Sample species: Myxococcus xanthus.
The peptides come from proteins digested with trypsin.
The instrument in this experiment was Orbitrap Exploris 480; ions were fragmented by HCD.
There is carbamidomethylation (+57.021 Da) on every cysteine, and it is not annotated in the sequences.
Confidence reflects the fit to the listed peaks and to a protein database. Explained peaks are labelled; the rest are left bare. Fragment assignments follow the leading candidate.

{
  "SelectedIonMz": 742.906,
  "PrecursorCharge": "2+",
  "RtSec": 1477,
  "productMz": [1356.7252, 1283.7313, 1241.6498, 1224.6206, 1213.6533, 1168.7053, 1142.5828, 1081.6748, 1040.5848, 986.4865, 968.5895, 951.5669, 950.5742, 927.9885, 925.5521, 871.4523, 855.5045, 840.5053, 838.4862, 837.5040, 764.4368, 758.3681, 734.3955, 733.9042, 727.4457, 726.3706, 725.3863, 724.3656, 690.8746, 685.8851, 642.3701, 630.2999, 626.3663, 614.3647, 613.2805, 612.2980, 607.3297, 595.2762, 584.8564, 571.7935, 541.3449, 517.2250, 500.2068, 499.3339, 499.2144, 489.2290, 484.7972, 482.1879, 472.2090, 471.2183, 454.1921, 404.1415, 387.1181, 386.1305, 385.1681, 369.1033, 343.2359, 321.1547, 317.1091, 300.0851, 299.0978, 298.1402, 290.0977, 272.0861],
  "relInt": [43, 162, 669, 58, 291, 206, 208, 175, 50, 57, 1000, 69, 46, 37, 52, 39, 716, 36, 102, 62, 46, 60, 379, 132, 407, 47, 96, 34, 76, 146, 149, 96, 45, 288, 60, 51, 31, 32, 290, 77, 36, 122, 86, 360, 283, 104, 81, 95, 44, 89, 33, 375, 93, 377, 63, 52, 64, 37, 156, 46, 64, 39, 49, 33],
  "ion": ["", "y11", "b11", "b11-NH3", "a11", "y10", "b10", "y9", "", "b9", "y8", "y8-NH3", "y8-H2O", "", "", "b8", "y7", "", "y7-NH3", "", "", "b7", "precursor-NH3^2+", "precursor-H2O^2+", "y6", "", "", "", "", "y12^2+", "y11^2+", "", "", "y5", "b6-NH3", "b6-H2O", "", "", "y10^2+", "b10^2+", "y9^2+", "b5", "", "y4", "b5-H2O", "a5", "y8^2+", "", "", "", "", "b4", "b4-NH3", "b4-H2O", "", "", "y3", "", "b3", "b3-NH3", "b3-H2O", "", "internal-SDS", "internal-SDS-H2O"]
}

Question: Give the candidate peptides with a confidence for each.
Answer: NSDSILQIDRVPK
Conf.: 99%

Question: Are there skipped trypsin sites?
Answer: Cleavage was missed after R10, for a total of 1.